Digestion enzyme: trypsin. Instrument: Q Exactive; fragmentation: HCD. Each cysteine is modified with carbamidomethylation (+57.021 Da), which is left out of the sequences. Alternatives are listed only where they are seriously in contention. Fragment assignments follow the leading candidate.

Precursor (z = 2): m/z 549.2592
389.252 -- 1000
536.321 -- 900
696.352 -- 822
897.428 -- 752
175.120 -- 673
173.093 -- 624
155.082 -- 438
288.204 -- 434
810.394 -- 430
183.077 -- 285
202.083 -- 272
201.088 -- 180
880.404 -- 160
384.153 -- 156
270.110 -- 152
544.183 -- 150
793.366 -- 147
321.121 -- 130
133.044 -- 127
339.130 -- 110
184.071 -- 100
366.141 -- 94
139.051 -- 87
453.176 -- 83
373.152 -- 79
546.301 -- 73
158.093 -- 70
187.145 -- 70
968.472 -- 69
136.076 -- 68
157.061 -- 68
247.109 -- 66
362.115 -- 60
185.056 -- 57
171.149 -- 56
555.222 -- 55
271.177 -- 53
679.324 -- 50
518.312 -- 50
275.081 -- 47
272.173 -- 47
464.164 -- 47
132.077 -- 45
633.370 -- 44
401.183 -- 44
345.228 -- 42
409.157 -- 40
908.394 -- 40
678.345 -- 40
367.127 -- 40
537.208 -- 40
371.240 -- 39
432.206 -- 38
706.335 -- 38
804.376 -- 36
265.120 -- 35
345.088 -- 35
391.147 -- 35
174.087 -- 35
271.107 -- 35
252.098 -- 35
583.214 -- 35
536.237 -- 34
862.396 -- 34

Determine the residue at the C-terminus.
Arginine, i.e. R.

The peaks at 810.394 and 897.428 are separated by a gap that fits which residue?
With a residue mass of 87.032, serine (S) matches the gap of 87.034.

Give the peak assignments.
imm C(cam) = 133.044 | y1-NH3 = 158.093 | a2 = 173.093 | SN-CO internal = 174.087 | y1 = 175.120 | b2-H2O = 183.077 | SN-H2O internal = 184.071 | b2 = 201.088 | SN internal = 202.083 | b3-H2O = 270.110 | y2-NH3 = 271.177 | NC internal = 275.081 | y2 = 288.204 | SNC internal = 362.115 | y3-H2O = 371.240 | b4-H2O = 384.153 | y3 = 389.252 | CFT-H2O internal = 391.147 | CFT internal = 409.157 | y4-H2O = 518.312 | y4 = 536.321 | b5-H2O = 544.183 | y5-H2O = 678.345 | y5-NH3 = 679.324 | y5 = 696.352 | y6-NH3 = 793.366 | y6 = 810.394 | y7-NH3 = 880.404 | y7 = 897.428 | y8 = 968.472

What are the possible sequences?
EASNCFTIR
Confidence in the match: 99%
Lower-ranked matches: none

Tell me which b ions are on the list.
b2.

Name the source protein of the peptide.
Integral membrane protein 2B (Itm2b, O89051), residues 244 to 252 (shared; other genes: 1).

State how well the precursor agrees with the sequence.
The theoretical value, m/z 549.2558, yields a relative error of +6.1 ppm.

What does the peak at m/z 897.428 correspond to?
m/z 897.428 = y7; the last 7 residues (SNCFTIR), charge 1+.